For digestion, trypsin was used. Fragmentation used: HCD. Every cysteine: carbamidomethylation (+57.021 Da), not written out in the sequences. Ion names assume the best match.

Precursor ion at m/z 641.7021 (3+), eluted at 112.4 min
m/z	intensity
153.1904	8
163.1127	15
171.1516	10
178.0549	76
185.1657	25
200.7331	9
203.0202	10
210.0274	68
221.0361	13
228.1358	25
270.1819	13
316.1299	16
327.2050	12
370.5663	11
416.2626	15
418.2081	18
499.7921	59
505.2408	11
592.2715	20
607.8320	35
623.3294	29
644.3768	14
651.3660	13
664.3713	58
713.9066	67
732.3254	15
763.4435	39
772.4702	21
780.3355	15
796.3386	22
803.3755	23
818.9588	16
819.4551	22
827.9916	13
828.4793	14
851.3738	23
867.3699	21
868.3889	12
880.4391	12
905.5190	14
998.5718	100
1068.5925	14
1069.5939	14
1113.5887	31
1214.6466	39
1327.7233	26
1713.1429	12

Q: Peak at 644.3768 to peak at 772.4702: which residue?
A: The gap is 128.0934, which matches lysine (K), residue mass 128.0950.

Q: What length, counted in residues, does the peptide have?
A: Peptide length = 17 residues.

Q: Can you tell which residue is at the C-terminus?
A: That is arginine (R).

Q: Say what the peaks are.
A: 416.2626 (y3 +QIR), 644.3768 (y5 +LD), 772.4702 (y6 +K), 998.5718 (y8 +PE), 499.7921 (y8^2), 1113.5887 (y9 +D), 1214.6466 (y10 +T), 607.8320 (y10^2), 1327.7233 (y11 +I), 664.3713 (y11^2), 713.9066 (y12^2 +V), 763.4435 (y13^2 +V), 905.5190 (y16^2 +GVQ), 270.1819 (b3 +LGV), 818.9588 (y14-NH3^2), 228.1358 (internal VQ), 327.2050 (internal VQV), 819.4551 (y14-NH3^2+i)

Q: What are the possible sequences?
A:
1. LGVQVVITDPEKLDQIR [high]

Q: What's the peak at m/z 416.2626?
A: m/z 416.2626 is y3: the last 3 residues (QIR), charge 1+.

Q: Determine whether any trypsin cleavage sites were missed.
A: 1 missed: after K12.